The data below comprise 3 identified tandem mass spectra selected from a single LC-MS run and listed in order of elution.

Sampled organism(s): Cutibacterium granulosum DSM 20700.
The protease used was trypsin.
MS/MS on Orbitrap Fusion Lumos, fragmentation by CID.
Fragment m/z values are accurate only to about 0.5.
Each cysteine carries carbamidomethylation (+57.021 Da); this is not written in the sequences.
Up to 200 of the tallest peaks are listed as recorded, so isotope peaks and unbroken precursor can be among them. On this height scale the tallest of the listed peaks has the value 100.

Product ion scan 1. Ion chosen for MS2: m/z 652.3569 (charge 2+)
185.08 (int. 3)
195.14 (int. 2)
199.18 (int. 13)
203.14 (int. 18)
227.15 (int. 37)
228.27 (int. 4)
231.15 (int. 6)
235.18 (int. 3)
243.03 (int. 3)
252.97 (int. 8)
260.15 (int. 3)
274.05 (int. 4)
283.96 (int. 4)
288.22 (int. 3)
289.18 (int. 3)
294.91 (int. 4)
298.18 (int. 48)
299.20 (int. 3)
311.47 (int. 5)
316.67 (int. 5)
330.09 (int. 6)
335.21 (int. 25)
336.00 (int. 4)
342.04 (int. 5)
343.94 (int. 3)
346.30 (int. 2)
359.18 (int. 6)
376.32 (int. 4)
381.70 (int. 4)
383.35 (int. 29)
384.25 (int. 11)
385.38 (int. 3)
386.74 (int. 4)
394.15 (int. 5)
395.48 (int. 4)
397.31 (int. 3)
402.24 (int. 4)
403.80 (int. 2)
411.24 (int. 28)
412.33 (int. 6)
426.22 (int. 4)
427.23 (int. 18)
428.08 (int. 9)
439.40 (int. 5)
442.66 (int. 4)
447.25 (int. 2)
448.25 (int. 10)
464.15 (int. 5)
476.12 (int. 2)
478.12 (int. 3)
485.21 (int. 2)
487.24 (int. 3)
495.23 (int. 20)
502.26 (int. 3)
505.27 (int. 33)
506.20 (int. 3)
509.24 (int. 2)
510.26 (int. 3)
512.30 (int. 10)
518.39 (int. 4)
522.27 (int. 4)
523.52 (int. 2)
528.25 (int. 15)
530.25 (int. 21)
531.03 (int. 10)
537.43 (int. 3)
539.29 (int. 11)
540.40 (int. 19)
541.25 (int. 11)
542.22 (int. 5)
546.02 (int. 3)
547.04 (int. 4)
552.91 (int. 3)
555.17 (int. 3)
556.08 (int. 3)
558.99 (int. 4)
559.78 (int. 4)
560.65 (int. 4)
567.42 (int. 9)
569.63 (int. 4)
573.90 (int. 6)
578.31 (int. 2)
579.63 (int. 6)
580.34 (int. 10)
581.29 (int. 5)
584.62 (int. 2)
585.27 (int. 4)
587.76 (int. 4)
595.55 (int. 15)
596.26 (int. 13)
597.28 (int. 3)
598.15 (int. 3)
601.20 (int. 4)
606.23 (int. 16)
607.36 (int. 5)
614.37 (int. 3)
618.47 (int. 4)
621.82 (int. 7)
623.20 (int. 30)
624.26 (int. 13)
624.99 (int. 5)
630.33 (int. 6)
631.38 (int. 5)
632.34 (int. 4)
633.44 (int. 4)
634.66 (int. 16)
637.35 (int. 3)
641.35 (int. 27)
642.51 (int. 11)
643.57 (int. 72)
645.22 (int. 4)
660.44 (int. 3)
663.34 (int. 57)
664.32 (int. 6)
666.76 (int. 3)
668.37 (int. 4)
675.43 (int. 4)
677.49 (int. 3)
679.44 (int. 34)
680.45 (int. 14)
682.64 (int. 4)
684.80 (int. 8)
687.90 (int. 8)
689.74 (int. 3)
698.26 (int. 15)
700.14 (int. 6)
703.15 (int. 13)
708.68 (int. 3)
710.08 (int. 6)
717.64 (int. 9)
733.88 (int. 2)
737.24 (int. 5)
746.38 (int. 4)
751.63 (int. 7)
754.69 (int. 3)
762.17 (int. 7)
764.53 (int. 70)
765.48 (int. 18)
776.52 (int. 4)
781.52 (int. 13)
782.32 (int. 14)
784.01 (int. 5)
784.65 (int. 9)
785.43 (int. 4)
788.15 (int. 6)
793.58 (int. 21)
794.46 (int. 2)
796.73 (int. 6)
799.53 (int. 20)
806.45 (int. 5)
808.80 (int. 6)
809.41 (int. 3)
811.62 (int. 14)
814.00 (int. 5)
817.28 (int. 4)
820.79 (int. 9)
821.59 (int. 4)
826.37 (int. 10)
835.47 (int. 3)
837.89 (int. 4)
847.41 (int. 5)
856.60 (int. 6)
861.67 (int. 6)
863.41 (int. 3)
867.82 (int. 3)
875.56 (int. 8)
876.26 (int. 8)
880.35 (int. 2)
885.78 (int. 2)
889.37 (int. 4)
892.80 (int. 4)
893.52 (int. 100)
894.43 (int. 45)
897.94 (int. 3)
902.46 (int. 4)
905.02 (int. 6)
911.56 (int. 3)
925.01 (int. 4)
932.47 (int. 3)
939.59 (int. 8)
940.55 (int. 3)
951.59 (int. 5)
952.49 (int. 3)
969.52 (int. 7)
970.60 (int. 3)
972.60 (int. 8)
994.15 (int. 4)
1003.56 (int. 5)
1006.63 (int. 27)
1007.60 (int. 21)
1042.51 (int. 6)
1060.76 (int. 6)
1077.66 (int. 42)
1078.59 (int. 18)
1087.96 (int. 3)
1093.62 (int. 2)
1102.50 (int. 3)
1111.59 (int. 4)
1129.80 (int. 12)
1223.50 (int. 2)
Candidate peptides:
- LLAIETGTGLCR, 99%
Formula: C55H98N16O18S | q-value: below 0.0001
Explained peaks: 893.52 y8, 643.57 prec-H2O^2+, 764.53 y7, 663.34 y6, 298.18 b3, 894.43 y8 isotope, 1077.66 y10, 227.15 b2, 505.27 y4, 383.35 a4, 411.24 b4, 1006.63 y9, 641.35 b6, 335.21 y2, 1007.60 y9 isotope, 799.53 b8, 540.40 b5, 1078.59 y10 isotope, 765.48 y7 isotope, 606.23 y5, 781.52 b8-H2O, 199.18 a2, 1129.80 b11, 539.29 y10^2+, 642.51 b6 isotope, 448.25 y3, 512.30 a5, 969.52 b10, 412.33 b4 isotope, 856.60 b9, 664.32 y6 isotope, 607.36 y5 isotope, 506.20 y4 isotope, 970.60 b10 isotope

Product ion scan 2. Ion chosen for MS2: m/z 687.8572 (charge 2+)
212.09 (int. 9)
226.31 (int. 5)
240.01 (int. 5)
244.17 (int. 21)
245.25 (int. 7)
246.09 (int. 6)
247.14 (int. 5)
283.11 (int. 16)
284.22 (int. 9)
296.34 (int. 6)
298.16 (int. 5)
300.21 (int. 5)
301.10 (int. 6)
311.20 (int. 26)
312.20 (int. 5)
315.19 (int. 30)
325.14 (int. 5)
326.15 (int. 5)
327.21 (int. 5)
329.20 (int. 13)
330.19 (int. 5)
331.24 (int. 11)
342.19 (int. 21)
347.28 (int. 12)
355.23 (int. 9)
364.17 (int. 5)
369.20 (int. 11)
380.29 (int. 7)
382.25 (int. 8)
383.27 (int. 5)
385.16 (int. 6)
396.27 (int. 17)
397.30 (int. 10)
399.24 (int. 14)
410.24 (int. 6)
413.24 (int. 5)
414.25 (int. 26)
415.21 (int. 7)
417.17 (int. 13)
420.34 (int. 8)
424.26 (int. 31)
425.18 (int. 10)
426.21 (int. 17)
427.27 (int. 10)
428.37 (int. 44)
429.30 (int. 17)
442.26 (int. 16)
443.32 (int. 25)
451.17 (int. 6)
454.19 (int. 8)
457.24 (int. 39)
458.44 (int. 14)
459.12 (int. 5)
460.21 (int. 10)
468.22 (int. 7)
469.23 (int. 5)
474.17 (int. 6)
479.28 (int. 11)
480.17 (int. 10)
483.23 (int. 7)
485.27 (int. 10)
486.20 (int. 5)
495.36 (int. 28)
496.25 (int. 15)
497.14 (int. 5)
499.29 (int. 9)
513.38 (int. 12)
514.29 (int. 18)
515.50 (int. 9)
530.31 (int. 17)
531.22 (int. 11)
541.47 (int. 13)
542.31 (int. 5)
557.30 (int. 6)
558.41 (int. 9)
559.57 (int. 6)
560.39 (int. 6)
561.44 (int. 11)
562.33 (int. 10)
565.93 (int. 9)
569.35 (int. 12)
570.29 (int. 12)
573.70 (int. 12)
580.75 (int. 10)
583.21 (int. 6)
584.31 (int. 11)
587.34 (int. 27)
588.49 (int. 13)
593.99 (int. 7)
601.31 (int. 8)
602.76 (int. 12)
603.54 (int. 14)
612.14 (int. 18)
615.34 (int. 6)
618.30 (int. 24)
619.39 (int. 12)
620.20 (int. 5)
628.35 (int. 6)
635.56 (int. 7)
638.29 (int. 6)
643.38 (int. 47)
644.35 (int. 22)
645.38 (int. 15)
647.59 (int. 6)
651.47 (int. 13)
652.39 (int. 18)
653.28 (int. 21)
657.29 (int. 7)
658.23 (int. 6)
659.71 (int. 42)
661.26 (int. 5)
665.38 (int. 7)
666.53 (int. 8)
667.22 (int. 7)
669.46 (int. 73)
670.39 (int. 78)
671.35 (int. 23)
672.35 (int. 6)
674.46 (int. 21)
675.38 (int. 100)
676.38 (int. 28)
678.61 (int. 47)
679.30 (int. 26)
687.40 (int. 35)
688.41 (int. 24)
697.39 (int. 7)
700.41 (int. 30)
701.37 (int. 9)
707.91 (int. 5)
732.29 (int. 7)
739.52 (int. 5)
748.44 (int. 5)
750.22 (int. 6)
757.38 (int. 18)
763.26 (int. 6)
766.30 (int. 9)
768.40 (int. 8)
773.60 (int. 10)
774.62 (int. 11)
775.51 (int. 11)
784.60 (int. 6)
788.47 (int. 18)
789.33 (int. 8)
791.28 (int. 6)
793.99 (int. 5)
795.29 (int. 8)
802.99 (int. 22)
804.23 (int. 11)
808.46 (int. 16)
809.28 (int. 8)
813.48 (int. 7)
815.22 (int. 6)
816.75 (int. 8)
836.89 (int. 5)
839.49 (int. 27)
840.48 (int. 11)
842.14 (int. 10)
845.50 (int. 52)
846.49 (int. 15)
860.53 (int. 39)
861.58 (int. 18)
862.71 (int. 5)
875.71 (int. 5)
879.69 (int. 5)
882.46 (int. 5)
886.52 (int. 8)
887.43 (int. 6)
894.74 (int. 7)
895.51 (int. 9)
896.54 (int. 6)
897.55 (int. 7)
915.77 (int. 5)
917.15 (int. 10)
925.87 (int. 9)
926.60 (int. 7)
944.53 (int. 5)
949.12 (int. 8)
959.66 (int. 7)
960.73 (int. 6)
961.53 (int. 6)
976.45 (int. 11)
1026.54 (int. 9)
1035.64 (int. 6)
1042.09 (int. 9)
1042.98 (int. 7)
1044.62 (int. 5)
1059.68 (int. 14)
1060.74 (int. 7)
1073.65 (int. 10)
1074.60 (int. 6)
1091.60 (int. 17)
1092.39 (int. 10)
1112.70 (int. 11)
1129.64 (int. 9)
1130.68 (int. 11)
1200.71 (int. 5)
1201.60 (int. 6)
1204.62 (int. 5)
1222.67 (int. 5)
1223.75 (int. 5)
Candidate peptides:
- VAIDMGIGSAEGVR, 99%
Formula: C57H99N17O20S | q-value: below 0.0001
Explained peaks: 675.38 y7, 845.50 y9, 678.61 prec-H2O^2+, 700.41 b7, 676.38 y7 isotope, 587.34 b6, 618.30 y6, 788.47 y8, 757.38 b8, 514.29 y5-NH3, 1091.60 y11, 530.31 b5, 442.26 y4-H2O, 846.49 y9 isotope, 399.24 b4, 588.49 b6 isotope, 569.35 b6-H2O, 619.39 y6 isotope, 976.45 y10, 331.24 y3, 460.21 y4, 284.22 b3, 701.37 b7 isotope, 1026.54 b11-H2O, 601.31 y6-NH3, 789.33 y8 isotope, 897.55 b10-H2O, 1204.62 y12, 1200.71 b13, 1044.62 b11

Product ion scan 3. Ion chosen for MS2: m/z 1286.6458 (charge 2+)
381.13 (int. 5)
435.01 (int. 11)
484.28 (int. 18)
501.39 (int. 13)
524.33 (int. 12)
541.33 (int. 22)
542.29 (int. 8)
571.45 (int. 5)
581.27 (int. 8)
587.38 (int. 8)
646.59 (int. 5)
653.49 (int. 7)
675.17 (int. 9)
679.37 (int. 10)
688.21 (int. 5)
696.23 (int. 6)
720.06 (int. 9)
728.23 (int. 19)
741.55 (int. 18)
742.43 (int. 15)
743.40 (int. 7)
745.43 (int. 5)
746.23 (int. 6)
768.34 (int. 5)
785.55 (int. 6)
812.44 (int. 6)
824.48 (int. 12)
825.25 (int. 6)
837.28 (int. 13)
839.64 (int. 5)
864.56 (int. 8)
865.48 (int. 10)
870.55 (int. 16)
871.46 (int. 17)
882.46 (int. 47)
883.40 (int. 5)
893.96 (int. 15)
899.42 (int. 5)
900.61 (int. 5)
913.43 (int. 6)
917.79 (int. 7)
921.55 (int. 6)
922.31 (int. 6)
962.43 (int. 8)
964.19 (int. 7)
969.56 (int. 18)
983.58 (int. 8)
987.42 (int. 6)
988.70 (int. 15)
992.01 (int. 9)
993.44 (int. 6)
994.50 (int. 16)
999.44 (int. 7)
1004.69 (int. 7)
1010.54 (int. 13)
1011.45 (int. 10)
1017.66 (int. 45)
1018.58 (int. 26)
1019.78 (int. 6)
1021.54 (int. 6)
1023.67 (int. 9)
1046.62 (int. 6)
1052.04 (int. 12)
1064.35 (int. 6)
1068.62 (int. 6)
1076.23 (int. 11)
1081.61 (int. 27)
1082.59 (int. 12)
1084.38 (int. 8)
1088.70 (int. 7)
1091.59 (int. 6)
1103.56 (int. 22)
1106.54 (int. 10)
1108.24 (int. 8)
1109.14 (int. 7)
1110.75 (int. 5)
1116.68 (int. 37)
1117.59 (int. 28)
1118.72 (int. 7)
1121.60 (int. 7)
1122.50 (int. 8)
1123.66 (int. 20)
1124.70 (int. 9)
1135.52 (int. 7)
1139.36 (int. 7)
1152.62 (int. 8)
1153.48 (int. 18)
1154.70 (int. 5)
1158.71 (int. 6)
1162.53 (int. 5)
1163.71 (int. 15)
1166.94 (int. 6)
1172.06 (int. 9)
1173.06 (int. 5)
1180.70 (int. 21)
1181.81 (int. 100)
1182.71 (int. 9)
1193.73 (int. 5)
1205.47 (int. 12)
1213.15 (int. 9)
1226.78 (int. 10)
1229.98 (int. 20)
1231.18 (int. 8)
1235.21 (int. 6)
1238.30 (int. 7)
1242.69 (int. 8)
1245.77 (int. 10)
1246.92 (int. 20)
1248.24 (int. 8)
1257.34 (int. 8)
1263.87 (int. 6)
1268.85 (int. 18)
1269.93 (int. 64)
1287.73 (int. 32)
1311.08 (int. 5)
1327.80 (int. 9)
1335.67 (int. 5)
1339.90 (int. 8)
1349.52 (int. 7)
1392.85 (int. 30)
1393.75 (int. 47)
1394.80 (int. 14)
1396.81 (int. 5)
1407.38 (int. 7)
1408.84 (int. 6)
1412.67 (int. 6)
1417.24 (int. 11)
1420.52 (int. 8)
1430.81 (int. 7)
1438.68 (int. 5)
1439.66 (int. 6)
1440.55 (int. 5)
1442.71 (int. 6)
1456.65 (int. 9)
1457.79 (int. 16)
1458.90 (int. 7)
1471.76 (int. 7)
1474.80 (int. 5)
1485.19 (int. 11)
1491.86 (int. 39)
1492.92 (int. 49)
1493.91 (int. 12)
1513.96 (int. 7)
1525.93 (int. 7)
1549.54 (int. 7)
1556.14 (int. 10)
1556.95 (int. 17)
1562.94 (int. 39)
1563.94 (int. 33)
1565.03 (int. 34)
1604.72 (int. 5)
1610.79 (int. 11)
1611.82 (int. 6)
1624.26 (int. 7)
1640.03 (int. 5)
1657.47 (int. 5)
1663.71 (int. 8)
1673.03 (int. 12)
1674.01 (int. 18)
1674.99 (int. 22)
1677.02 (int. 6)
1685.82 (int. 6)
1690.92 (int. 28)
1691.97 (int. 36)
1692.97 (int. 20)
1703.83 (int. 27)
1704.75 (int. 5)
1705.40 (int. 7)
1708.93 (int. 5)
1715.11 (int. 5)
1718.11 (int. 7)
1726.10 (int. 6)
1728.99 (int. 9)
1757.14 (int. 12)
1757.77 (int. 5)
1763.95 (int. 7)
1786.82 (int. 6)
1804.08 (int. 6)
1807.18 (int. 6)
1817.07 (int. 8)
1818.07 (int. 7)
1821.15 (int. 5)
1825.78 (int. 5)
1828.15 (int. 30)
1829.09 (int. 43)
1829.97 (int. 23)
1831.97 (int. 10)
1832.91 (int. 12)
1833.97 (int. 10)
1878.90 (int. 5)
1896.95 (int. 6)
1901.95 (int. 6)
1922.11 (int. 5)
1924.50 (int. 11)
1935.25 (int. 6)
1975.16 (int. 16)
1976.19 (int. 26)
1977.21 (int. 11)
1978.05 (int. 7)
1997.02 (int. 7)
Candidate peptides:
- NPGEAEFHQAVFEVFESLGPVLR, 99%
Formula: C118H174N30O35 | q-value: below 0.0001
Explained peaks: 882.46 b8, 1017.66 y9, 1562.94 y14, 1491.86 y13, 1116.68 y10, 1691.97 y15 isotope, 1563.94 y14 isotope, 1392.85 y12, 1828.15 y16, 1117.59 y10 isotope, 1690.92 y15, 1081.61 b10, 1018.58 y9 isotope, 541.33 y5, 1180.70 b11, 1229.98 y22^2+, 484.28 y4, 741.55 y7, 1674.01 y15-NH3, 870.55 y8, 1975.16 y17, 1010.54 b9, 1673.03 y15-H2O, 1082.59 b10 isotope, 1832.91 b16 isotope, 1011.45 b9 isotope, 1245.77 y11, 865.48 b8-NH3, 1831.97 b16, 1327.80 b12, 1456.65 b13, 542.29 y5 isotope, 581.27 b6-NH3, 1685.82 b15-NH3, 1901.95 b17-NH3, 993.44 b9-NH3, 1439.66 b13-NH3, 381.13 b4-NH3, 883.40 b8 isotope, 1162.53 b11-H2O, 1440.55 b13-NH3 isotope, 1438.68 b13-H2O, 745.43 b7